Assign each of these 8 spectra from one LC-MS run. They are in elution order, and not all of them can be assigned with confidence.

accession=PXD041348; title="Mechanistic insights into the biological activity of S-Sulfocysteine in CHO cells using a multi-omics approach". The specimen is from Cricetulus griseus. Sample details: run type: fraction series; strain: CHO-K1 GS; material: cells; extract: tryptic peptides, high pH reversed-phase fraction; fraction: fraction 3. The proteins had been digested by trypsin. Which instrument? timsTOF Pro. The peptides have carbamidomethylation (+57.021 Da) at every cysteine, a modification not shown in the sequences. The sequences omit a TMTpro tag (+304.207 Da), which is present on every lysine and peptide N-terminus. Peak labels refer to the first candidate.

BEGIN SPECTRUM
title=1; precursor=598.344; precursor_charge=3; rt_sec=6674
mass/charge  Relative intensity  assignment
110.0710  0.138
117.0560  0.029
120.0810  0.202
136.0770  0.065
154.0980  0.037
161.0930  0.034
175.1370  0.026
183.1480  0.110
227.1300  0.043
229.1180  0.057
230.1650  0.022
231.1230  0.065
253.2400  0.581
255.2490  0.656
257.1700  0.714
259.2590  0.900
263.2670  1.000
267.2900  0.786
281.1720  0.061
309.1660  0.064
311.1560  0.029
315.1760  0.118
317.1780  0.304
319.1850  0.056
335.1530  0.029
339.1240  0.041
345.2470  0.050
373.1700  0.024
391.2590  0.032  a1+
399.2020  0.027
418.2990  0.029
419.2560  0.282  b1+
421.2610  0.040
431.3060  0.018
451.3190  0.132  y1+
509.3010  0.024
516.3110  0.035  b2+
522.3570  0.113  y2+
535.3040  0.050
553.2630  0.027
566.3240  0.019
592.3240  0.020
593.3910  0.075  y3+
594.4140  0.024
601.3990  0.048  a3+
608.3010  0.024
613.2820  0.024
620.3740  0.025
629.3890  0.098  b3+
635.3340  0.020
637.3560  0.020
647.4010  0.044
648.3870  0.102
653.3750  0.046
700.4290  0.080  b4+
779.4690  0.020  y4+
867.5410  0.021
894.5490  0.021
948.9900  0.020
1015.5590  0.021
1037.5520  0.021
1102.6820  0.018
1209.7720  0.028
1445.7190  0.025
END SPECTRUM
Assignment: NPLAQADWAAK (probable, 90%)
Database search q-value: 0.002
Observed mass: 1792.010 Da
Stretches of unproven order: Q5-D7

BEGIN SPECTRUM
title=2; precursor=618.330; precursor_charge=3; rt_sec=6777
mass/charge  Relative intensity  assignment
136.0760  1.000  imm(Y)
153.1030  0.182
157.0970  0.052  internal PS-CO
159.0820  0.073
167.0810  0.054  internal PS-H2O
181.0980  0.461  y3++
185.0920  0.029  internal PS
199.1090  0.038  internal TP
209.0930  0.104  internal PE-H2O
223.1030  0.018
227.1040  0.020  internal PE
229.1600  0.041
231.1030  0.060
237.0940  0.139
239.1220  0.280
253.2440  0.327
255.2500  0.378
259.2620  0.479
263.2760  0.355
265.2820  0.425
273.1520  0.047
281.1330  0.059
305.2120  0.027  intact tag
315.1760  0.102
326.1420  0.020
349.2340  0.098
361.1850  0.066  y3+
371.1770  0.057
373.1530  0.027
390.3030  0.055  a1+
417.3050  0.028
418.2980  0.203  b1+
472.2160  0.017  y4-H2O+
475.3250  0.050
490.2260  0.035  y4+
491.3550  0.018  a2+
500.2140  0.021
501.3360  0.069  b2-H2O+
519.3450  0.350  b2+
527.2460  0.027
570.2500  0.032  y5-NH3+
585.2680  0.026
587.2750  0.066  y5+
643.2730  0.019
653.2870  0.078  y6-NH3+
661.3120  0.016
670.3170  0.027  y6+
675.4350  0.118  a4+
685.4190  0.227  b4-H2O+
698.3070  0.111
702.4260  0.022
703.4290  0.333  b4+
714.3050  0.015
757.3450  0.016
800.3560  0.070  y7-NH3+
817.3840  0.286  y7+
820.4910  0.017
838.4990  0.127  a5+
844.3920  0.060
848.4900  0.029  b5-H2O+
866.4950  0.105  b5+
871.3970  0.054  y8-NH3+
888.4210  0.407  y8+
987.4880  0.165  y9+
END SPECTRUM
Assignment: ITPSYVAFT(-h2o)PEGER (probable, 90%)
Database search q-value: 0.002
Observed mass: 1851.968 Da
Stretches of unproven order: P3-S4, G12-R14

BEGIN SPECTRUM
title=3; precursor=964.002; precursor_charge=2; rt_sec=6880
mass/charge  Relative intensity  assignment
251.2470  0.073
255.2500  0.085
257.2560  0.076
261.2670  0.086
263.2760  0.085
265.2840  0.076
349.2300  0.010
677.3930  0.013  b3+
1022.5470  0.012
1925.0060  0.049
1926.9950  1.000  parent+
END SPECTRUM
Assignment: CVIGGDGSLTGANVFR (uncertain, 60%)
Observed mass: 1925.989 Da

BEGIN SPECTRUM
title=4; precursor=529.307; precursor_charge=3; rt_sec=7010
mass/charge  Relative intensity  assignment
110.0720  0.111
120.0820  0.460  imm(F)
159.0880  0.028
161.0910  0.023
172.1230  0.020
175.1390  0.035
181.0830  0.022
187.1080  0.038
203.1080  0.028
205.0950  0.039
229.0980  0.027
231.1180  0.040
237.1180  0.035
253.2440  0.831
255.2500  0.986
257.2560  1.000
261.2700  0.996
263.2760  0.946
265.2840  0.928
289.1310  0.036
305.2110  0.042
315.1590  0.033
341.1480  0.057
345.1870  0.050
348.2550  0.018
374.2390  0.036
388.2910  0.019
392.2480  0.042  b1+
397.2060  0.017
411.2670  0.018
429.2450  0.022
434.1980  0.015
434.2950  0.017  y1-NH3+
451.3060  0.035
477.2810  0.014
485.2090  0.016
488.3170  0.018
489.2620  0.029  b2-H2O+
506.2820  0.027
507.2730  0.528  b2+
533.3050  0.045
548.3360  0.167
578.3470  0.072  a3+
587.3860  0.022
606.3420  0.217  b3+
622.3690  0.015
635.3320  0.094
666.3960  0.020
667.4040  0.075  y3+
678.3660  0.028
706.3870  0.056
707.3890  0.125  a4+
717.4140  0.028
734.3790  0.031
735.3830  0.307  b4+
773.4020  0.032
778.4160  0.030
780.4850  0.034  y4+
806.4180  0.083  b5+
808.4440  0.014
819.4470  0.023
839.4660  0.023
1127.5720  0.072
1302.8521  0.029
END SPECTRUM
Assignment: SDVEAIFS(-h2o)K (probable, 85%)
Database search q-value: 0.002
Observed mass: 1584.899 Da
Stretches of unproven order: F7-K9

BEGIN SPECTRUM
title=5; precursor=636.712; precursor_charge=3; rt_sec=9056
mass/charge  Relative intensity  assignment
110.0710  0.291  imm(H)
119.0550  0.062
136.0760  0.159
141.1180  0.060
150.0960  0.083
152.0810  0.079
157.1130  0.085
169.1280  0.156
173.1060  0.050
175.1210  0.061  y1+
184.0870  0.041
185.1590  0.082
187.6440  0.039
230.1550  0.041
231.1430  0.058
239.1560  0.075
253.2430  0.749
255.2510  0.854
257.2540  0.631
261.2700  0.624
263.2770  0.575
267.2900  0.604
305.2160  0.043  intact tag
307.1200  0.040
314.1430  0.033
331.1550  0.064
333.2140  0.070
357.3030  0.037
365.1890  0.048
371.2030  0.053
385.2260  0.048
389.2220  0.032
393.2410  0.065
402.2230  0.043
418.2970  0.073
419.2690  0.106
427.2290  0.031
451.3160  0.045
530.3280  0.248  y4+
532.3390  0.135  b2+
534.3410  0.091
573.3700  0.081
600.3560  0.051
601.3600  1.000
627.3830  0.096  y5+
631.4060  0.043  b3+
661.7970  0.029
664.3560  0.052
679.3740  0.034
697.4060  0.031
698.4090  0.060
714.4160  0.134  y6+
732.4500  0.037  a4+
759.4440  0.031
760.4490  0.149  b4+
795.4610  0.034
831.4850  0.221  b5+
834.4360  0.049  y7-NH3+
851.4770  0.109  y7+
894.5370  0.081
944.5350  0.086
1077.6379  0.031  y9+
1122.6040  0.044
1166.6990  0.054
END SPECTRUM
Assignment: NIVEAIIHSPELIR (probable, 95%)
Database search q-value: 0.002
Observed mass: 1907.114 Da
Stretches of unproven order: N1-I2, E11-I13

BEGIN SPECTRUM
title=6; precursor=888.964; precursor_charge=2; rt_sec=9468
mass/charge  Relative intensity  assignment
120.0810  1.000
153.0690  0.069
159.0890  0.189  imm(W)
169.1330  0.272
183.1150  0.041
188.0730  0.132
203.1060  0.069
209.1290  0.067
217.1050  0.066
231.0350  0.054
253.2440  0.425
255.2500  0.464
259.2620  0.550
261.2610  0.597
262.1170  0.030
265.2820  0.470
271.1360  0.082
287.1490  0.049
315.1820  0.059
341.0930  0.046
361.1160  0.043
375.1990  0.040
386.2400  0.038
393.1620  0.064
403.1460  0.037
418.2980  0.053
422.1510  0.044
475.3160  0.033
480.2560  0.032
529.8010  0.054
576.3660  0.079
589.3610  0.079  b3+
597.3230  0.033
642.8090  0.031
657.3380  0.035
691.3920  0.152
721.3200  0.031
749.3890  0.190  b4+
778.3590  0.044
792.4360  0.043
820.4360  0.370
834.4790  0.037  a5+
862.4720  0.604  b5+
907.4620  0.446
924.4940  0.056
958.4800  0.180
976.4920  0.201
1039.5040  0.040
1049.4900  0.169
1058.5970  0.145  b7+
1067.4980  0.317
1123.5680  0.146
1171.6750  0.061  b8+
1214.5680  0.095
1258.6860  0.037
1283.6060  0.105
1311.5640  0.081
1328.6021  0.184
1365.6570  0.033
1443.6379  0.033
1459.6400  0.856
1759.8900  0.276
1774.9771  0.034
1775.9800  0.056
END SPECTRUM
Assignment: GQVCLPVISAENW (uncertain, 50%)
Observed mass: 1775.913 Da

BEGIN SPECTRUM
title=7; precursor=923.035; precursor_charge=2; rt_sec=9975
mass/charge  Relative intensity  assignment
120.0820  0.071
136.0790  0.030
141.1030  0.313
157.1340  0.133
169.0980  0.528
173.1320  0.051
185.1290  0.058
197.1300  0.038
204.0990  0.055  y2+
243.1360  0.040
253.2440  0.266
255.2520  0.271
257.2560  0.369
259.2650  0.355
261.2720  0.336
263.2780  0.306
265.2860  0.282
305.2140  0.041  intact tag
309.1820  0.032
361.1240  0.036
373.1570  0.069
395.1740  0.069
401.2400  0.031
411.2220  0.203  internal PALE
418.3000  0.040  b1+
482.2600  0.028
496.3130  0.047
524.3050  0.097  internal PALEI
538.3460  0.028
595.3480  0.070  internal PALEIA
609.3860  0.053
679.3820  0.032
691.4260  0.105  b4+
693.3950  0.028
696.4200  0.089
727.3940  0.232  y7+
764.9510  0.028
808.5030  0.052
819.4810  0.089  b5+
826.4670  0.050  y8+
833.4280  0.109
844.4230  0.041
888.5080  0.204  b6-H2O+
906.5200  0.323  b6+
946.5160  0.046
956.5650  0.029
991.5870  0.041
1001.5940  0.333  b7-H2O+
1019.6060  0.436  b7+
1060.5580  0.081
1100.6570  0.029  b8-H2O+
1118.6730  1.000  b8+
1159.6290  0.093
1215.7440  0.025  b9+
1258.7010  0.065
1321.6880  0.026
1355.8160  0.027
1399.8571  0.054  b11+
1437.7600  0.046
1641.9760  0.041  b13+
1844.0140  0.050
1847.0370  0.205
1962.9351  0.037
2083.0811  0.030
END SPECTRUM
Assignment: ISSVQSIVPALEIAN (secure, 99%)
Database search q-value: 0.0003
Observed mass: 1844.055 Da
Stretches of unproven order: S2-V4, A10-L11, E12-I13, A14-N15

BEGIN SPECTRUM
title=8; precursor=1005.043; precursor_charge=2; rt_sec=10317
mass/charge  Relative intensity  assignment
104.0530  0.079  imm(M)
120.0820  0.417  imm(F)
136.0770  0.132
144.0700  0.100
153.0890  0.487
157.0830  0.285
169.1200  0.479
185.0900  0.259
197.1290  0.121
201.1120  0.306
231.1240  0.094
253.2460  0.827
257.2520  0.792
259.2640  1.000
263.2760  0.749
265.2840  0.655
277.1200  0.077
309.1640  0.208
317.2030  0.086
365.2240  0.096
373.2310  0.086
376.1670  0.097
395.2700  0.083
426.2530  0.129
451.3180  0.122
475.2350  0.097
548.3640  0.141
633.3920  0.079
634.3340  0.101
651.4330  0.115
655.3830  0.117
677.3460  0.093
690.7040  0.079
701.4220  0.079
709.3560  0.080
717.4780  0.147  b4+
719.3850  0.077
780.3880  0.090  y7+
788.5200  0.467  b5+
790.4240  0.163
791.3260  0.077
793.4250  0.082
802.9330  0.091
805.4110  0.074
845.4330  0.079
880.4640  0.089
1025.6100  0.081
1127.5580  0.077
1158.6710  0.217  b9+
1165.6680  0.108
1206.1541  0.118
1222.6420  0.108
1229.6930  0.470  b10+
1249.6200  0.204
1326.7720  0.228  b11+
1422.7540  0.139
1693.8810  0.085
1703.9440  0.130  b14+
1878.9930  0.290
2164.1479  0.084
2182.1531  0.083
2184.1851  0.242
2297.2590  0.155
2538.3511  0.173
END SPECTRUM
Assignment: VIISAPSADAPMFVMGV (uncertain, 50%); alternatively VILSAPSADAPMFVMGV (outside chance, 20%)
Mass alone cannot separate the I and L versions.
Observed mass: 2008.071 Da